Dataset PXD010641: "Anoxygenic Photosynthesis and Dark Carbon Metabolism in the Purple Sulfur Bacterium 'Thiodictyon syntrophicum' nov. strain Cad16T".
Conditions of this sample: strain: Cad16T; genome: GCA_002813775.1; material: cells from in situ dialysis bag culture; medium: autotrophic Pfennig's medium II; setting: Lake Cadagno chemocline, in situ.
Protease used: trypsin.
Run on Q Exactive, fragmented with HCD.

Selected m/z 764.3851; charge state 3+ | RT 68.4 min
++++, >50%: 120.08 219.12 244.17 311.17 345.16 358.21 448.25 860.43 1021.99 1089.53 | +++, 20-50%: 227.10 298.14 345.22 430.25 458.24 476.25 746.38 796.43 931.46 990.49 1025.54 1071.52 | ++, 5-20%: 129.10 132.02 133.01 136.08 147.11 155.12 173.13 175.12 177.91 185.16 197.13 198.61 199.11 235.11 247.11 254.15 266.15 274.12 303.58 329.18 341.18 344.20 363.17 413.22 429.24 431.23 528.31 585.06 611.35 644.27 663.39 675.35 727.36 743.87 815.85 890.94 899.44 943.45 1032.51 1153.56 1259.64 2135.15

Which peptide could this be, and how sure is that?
{"AGFSLPEASTAGIGTANAM(ox)VANPK": "99%"}

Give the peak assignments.
* 120.08 = immonium F
* 129.10 = y1-H2O
* 147.11 = y1
* 199.11 = PE-CO internal
* 219.12 = M(ox)V-CO internal
* 227.10 = PE internal
* 235.11 = FS internal
* 244.17 = y2
* 247.11 = M(ox)V internal
* 298.14 = PEA internal
* 329.18 = GIGT internal
* 341.18 = y3-NH3
* 345.16 = b4-H2O
* 358.21 = y3
* 363.17 = b4
* 429.24 = y4
* 448.25 = a5
* 458.24 = b5-H2O
* 476.25 = b5
* 528.31 = y5
* 611.35 = y6-CH4SO
* 675.35 = y6
* 746.38 = y7
* 796.43 = y8-CH4SO
* 860.43 = b9
* 899.44 = y19-H2O^2
* 931.46 = y9
* 943.45 = b10-H2O
* 1025.54 = y11-CH4SO
* 1032.51 = b11
* 1071.52 = b12-H2O
* 1089.53 = b12
* 1259.64 = b14